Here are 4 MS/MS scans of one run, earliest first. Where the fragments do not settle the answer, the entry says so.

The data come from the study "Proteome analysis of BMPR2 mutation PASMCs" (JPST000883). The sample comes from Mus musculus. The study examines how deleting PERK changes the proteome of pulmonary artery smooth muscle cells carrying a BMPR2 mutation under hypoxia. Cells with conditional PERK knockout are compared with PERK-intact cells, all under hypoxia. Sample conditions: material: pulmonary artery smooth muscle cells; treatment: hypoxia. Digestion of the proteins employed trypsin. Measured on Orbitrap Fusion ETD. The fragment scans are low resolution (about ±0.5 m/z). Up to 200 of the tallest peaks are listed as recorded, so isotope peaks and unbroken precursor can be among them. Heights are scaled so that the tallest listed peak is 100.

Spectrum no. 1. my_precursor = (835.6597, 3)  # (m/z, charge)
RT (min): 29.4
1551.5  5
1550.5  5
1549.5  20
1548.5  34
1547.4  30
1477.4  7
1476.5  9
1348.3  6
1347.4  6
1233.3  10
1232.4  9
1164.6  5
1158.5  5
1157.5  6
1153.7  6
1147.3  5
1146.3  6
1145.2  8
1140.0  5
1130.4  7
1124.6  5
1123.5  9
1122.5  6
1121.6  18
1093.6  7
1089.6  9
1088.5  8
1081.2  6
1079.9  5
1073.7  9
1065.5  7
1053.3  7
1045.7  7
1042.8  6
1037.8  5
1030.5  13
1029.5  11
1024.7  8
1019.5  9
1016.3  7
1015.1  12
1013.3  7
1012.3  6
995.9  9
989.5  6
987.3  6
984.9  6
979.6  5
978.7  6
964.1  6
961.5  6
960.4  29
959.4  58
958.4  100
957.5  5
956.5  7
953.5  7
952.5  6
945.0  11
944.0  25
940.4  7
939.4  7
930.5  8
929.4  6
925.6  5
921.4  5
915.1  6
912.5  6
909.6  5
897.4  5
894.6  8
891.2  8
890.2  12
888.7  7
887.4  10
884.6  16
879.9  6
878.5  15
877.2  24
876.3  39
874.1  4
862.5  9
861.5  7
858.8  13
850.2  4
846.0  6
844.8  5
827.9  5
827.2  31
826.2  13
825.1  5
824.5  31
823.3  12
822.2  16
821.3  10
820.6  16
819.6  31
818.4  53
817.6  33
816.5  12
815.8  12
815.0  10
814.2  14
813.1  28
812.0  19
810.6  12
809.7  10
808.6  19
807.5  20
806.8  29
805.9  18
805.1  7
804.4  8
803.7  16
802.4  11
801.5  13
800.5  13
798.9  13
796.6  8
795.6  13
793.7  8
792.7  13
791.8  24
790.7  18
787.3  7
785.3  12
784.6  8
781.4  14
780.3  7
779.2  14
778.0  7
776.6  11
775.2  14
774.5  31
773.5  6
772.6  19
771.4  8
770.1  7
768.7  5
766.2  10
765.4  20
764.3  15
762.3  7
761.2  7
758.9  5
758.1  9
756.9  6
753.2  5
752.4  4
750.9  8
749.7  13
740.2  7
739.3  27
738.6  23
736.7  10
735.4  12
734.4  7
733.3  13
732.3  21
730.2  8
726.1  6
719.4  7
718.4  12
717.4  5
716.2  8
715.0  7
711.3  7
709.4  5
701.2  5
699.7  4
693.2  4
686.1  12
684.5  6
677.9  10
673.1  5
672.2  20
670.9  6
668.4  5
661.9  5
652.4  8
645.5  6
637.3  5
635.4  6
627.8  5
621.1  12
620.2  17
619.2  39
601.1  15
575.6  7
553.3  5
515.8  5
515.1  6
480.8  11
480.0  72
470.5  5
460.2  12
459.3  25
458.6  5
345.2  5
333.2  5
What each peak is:
y4	459.3
y5 +C[Carbamidomethyl]	619.2
y6 +I	732.3
y7 +E	861.5
y8 +P	958.4
y8++	480.0
y9 +A	1029.5
y15++	815.8
b5	601.1
b6 +D	716.2
b7 +C[Carbamidomethyl]	876.3
b11	1232.4
b12 +D	1347.4
b13 +E	1476.5
b14 +A	1547.4
b14++	774.5
b16++ +PE	887.4
y3-NH3	345.2
b14-H2O++	765.4
b17++ or y17-H2O++	944.0
y5 isotope	620.2
y6 isotope	733.3
b7 isotope	877.2
y8 isotope	959.4
b12 isotope	1348.3
b13 isotope	1477.4
b14 isotope	1548.5
Peptide call: C[Pyro-carbamidomethyl]DGERDC[Carbamidomethyl]PDGSDEAPEIC[Carbamidomethyl]PQSK
Confidence in the match: 70%
Also possible: -
Neutral mass: 2503.957 Da

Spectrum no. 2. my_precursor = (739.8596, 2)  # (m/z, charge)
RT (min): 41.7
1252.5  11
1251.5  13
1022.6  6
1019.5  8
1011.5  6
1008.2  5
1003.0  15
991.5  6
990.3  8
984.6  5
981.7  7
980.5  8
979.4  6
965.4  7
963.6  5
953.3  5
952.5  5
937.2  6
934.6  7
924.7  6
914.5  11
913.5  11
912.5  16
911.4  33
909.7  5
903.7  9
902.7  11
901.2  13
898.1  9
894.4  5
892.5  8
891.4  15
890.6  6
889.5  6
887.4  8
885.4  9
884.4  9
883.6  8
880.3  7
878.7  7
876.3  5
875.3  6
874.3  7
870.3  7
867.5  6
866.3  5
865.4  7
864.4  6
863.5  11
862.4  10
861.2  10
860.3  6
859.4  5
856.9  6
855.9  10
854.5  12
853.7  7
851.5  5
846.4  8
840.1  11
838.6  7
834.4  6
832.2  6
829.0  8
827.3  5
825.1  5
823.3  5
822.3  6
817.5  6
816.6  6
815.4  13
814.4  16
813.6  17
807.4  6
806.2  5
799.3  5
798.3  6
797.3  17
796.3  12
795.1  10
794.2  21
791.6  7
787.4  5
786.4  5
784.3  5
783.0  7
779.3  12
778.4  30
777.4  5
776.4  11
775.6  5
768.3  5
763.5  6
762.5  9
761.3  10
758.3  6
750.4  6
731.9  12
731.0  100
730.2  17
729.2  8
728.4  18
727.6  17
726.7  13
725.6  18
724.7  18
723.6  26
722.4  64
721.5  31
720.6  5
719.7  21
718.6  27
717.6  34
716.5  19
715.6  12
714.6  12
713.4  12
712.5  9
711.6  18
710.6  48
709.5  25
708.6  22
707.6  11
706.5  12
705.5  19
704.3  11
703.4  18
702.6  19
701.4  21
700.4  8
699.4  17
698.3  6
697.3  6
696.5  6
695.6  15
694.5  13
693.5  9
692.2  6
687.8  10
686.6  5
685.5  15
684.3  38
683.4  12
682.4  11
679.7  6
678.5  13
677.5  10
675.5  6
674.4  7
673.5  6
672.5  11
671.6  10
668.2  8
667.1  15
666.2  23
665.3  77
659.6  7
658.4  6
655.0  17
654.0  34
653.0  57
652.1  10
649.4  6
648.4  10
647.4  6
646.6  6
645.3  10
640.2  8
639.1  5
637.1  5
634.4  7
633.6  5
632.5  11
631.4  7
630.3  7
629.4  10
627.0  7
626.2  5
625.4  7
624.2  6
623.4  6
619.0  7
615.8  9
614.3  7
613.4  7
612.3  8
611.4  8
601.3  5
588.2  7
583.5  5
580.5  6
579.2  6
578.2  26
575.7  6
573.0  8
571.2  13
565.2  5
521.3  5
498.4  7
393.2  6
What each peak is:
y3 +MSR	393.2
y4 +Q	521.3
y5 +G	578.2
y6 +S	665.3
y7 +I	778.4
y8 +L	891.4
y9 +Q	1019.5
y11 +CE	1251.5
b5	588.2
b6 +L	701.4
b5-NH3	571.2
b6-H2O	683.4
b6-NH3	684.3
b8-NH3	884.4
p-H2O++	731.0
y5 isotope	579.2
y6 isotope	666.2
y7 isotope	779.3
y8 isotope	892.5
y11 isotope	1252.5
Peptide call: QVCEQLISGQMSR
Confidence in the match: 85%
Also possible: -
Theoretical neutral mass: 1477.7017 Da; Matched intensity: 19%; Bonds covered: 8 of 12; Neutral mass: 1477.705 Da

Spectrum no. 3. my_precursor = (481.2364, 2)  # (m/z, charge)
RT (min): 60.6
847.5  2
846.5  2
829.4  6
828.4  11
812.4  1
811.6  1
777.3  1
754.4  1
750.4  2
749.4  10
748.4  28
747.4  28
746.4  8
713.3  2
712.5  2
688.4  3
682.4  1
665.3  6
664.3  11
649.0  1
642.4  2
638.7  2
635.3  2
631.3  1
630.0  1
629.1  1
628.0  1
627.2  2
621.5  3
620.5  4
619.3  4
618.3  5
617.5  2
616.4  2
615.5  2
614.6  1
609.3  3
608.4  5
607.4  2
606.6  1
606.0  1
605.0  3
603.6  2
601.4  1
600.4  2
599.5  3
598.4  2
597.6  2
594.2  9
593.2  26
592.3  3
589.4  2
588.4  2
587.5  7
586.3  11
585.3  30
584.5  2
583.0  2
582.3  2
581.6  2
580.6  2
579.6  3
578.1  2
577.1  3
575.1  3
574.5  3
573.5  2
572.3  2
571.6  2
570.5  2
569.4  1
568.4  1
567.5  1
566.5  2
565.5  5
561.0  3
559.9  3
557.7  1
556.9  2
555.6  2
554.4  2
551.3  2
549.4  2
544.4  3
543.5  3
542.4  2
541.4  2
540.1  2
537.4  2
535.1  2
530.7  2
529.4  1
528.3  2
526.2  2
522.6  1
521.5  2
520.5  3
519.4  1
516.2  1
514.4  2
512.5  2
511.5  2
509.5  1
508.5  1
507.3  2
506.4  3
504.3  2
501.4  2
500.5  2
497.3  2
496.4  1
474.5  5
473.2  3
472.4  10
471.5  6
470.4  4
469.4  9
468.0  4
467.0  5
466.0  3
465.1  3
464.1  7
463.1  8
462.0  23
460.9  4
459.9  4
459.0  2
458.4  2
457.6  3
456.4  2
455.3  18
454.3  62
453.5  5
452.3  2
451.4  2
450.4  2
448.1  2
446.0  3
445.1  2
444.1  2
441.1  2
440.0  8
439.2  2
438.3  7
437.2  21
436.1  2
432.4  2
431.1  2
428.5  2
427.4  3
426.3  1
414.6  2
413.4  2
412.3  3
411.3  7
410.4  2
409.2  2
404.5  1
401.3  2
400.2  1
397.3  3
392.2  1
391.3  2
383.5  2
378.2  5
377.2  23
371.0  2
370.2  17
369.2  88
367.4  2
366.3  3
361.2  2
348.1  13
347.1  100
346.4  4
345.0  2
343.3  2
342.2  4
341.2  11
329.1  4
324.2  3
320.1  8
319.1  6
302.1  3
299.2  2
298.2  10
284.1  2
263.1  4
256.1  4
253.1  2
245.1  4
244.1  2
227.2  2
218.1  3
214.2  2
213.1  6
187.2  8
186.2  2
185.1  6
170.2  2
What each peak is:
y2 +ED	263.1
y3 +G	320.1
y4 +G	377.2
y6 +LC	593.2
y7 +A	664.3
b2 +AL	185.1
b3 +L	298.2
b4 +A	369.2
b6 +LC	585.3
b9 +GGE	828.4
y2-H2O	245.1
y3-H2O	302.1
y5-H2O	462.0
a4	341.2
a5	454.3
p-H2O++	472.4
b4 isotope	370.2
y4 isotope	378.2
y5-H2O isotope	463.1
b6 isotope	586.3
y6 isotope	594.2
y7 isotope	665.3
b9 isotope	829.4
Peptide call: ALLALCGGED
Confidence in the match: 99%
Also possible: -
Theoretical neutral mass: 960.4586 Da; Matched intensity: 38%; Bonds covered: 7 of 9; Neutral mass: 960.458 Da

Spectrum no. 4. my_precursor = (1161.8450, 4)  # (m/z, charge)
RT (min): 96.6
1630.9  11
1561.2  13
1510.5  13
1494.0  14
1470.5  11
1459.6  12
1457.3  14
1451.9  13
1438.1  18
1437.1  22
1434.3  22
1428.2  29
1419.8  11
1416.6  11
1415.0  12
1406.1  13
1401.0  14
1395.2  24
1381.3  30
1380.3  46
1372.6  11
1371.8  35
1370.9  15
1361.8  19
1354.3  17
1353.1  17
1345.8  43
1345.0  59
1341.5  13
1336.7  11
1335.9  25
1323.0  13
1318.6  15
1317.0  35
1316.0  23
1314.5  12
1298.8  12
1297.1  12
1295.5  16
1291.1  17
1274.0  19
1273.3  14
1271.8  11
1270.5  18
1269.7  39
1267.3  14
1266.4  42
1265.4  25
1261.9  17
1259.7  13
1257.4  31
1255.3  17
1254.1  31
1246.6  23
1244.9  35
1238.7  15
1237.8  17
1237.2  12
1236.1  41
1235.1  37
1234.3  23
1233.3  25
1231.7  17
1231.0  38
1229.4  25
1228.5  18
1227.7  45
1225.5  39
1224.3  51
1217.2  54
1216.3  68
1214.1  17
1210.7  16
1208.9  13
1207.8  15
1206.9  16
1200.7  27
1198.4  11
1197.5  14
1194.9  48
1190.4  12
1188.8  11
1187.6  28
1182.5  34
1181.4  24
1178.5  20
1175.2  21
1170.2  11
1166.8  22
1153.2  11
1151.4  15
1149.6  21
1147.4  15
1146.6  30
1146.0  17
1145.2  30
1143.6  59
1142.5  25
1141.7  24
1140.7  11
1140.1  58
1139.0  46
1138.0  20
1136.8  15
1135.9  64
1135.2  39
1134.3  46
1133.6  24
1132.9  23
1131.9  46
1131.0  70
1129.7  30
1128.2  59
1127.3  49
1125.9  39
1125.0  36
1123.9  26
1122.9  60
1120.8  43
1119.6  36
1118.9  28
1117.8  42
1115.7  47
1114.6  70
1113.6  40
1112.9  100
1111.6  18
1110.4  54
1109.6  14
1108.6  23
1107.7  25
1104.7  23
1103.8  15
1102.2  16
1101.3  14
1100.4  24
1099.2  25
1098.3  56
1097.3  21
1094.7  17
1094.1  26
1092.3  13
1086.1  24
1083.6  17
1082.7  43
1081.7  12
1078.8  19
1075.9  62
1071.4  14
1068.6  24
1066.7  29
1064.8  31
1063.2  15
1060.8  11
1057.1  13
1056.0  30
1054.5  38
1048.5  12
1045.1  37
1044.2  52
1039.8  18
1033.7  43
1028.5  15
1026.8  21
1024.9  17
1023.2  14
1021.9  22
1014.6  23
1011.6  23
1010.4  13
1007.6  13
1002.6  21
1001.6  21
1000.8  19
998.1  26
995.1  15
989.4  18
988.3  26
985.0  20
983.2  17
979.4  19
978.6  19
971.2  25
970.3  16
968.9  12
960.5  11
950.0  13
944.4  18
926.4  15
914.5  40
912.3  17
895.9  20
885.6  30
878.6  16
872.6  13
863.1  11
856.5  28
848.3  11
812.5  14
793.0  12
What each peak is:
y21++	1266.4
y22++ +T	1317.0
b10	1140.7
Peptide call: TNIPFLQNVLNNQQFLAGTVDTQFIDENPELFQLRPAQN[Deamidated]R
Confidence in the match: 15%
Also possible: TNIPFLQNVLNNQQFLAGTVDTQFIDEN[Deamidated]PELFQLRPAQNR, probability 10%; TNIPFLQNVLNNQQFLAGTVDTQFIDENPELFQLRPAQ[Deamidated]NR, probability 5%; TNIPFLQNVLNNQQFLAGTVDTQFIDENPELFQ[Deamidated]LRPAQNR, probability 5%
Localization is not certain.
Neutral mass: 4643.351 Da